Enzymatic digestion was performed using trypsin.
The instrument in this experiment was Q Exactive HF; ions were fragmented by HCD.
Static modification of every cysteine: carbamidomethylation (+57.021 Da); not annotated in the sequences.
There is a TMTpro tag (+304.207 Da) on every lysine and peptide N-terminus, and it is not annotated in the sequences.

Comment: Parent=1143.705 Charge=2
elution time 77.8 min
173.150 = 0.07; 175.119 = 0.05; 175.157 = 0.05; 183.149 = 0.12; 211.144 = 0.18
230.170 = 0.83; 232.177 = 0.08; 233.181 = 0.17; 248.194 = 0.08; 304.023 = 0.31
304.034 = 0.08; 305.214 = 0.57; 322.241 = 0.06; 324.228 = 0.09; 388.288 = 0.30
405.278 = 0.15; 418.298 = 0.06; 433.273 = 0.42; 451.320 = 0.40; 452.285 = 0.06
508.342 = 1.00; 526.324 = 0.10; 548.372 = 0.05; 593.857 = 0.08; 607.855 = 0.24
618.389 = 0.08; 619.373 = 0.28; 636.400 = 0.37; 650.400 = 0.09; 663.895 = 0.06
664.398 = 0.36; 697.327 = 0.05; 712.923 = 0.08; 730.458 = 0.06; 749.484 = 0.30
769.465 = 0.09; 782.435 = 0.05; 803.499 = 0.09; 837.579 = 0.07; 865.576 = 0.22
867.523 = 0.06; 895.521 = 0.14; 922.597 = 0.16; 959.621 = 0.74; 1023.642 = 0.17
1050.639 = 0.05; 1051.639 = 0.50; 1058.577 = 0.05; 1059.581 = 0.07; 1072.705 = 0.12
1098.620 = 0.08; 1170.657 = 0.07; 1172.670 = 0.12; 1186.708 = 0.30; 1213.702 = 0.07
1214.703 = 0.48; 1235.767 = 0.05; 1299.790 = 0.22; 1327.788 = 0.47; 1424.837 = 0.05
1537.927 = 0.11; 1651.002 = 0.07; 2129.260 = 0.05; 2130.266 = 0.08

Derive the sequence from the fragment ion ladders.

Taking the precursor at m/z 1143.705 with its charge of 2+, we get a neutral mass of 2285.395 Da.

y ladder, starting at 19.018 for water plus a proton, read from the C-terminus:
y1 451.320: +432.302 = K(+304.21)
y2 508.342: +57.022 = G
y3 636.400: +128.058 = Q
y4 749.484: +113.084 = L/I
y6 959.621: +210.137 = tentatively L/I + P, order unknown
y7 1072.705: +113.084 = L/I
y8 1235.767: +163.062 = Y
From the final y ion to the full peptide (MH+): 1050.64 = an unread stretch

b series, N-terminal residue first, counted from a proton (1.007):
b1 433.273: +432.266 = Q with the terminal +304.21
b2 865.576: +432.303 = K(+304.21)
b3 922.597: +57.021 = G
b4 1051.639: +129.042 = E
b5 1214.703: +163.064 = Y
b6 1327.788: +113.085 = L/I
b7 1424.837: +97.049 = P
b8 1537.927: +113.090 = L/I
b9 1651.002: +113.075 = L/I
From the last b ion to the whole peptide (MH+, less water): 617.39 = an unread stretch

It matches QKGEYLPLLQGK, which is 2285.393 Da by calculation. The steps do not tell L from I, so the letters chosen there are not shown by the ladders.

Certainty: secure
Matched peaks:
mz,ion
451.320,y(1)+
508.342,y(2)+
636.400,y(3)+
749.484,y(4)+
959.621,y(6)+
1072.705,y(7)+
1235.767,y(8)+
618.389,y(8)++
433.273,b(1)+
865.576,b(2)+
922.597,b(3)+
1051.639,b(4)+
1214.703,b(5)+
1327.788,b(6)+
664.398,b(6)++
1424.837,b(7)+
712.923,b(7)++
1537.927,b(8)+
769.465,b(8)++
1651.002,b(9)+
619.373,y(3)-NH3+
405.278,a(1)+
837.579,a(2)+
1023.642,a(4)+
1186.708,a(5)+
1299.790,a(6)+
183.149,int. LP-CO
211.144,int. LP
324.228,int. LPL
452.285,int. PLLQ
782.435,int. KGEY
305.214,tag ion